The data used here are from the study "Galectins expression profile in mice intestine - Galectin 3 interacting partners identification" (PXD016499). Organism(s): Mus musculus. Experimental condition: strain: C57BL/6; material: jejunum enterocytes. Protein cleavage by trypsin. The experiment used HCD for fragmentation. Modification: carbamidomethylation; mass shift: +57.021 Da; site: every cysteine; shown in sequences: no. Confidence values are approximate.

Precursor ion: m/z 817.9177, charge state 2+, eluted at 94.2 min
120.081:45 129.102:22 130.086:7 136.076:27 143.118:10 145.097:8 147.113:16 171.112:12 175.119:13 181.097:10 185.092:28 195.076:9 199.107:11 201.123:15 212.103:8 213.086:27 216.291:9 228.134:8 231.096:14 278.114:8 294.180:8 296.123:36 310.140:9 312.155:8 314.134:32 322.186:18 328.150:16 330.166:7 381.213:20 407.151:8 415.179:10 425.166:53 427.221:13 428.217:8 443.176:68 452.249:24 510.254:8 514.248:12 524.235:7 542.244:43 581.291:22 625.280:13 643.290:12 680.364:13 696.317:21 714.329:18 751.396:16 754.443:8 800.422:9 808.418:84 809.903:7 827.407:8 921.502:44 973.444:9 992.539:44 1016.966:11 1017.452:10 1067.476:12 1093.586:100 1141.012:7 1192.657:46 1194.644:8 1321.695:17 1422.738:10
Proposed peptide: DPTEVTAIGAVEASFK, 99%
Modified residues: none
Elemental formula: C72H115N17O26
Calculated mass: 1633.8199 Da
Precursor error: +0.6 ppm
Matched intensity: 83%
Taxon: Mus musculus
Neutral mass: 1633.821 Da
Stretches of unproven order: D1-P2
Fragment matches: 147.113 = y1 | 294.180 = y2 | 381.213 = y3 | 452.249 = y4 | 581.291 = y5 | 680.364 = y6 | 751.396 = y7 | 808.418 = y8 | 921.502 = y9 | 992.539 = y10 | 1093.586 = y11 | 1192.657 = y12 | 1321.695 = y13 | 1422.738 = y14 | 213.086 = b2 | 314.134 = b3 | 443.176 = b4 | 542.244 = b5 | 643.290 = b6 | 714.329 = b7 | 827.407 = b8 | 129.102 = y1-18 | 130.086 = y1-17 | 195.076 = b2-18 | 296.123 = b3-18 | 425.166 = b4-18 | 524.235 = b5-18 | 625.280 = b6-18 | 696.317 = b7-18 | 185.092 = a2 | 415.179 = a4 | 514.248 = a5 | 143.118 = int(IG-28) | 171.112 = int(IG) | 181.097 = int(PT-18) | 199.107 = int(PT) | 201.123 = int(VT) | 228.134 = int(GAV) | 231.096 = int(TE) | 310.140 = int(PTE-18) | 312.155 = int(TEV-18) | 328.150 = int(PTE) | 330.166 = int(TEV) | 120.081 = Imm-F